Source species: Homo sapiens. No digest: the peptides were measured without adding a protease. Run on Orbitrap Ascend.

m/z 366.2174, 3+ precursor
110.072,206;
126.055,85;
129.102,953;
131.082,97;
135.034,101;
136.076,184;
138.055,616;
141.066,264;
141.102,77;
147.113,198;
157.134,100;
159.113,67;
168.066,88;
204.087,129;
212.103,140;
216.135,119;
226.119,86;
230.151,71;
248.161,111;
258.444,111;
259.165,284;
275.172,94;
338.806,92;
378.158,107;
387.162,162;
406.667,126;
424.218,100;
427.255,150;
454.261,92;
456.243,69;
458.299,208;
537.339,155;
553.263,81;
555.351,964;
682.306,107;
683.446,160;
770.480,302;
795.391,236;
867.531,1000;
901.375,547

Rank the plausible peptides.
  GTAPSKPPLTK	0.99

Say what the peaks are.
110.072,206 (?);
126.055,85 (?);
129.102,953 (y1-H2O);
131.082,97 (a2);
135.034,101 (?);
136.076,184 (?);
138.055,616 (?);
141.066,264 (b2-H2O);
141.102,77 (?);
147.113,198 (y1);
157.134,100 (?);
159.113,67 (?);
168.066,88 (?);
204.087,129 (?);
212.103,140 (b3-H2O);
216.135,119 (int. SK);
226.119,86 (?);
230.151,71 (y2-H2O);
248.161,111 (y2);
258.444,111 (?);
259.165,284 (?);
275.172,94 (?);
338.806,92 (?);
378.158,107 (?);
387.162,162 (?);
406.667,126 (?);
424.218,100 (?);
427.255,150 (?);
454.261,92 (?);
456.243,69 (?);
458.299,208 (y4);
537.339,155 (y5-H2O);
553.263,81 (?);
555.351,964 (y5);
682.306,107 (?);
683.446,160 (y6);
770.480,302 (y7);
795.391,236 (?);
867.531,1000 (y8);
901.375,547 (?)

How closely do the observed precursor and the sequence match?
theoretical_mz=366.2169; error=+1.4 ppm.